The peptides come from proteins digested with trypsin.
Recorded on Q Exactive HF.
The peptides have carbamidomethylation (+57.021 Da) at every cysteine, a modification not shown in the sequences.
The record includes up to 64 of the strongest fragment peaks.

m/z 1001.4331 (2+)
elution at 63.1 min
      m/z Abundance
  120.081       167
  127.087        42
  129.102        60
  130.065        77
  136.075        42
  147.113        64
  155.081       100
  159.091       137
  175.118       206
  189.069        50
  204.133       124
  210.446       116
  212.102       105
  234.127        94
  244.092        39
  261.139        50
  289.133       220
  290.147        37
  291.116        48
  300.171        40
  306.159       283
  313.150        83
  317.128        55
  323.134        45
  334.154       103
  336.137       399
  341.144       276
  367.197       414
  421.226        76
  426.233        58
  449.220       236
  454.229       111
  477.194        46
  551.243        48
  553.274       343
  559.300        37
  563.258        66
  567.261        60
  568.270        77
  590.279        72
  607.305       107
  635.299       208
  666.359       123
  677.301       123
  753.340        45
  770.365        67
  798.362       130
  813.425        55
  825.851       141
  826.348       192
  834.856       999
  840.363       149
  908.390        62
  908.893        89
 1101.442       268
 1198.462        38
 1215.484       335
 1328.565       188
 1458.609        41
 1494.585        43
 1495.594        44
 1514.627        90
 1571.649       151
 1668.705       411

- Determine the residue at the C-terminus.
  Arginine (R).

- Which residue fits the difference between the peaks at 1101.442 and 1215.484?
  Observed 114.042, residue mass 114.043, matched to asparagine (N).

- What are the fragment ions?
  175.118 -> y1 +R, 290.147 -> y2 +D, 563.258 -> y4 +CL, 677.301 -> y5 +N, 840.363 -> y6 +Y, 1101.442 -> y8 +TC, 1215.484 -> y9 +N, 1328.565 -> y10 +L, 1514.627 -> y12 +GE, 1571.649 -> y13 +G, 1668.705 -> y14 +P, 834.856 -> y14 2+, 908.390 -> y15 2+ +F, 334.154 -> b2 +WF, 1198.462 -> y9-NH3, 825.851 -> y14-H2O 2+, 826.348 -> y14-NH3 2+, 306.159 -> a2, 127.087 -> int. PG-CO, 155.081 -> int. PG, 212.102 -> int. PGG, 244.092 -> int. GGE, 341.144 -> int. PGGE, 454.229 -> int. PGGEL, 568.270 -> int. PGGELN, 120.081 -> F immonium, 136.075 -> Y immonium, 159.091 -> W immonium, 908.893 -> y15 2+ M+1

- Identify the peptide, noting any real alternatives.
  WFPGGELNTCYNCLDR
How sure: firm

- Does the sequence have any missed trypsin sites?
  None were missed.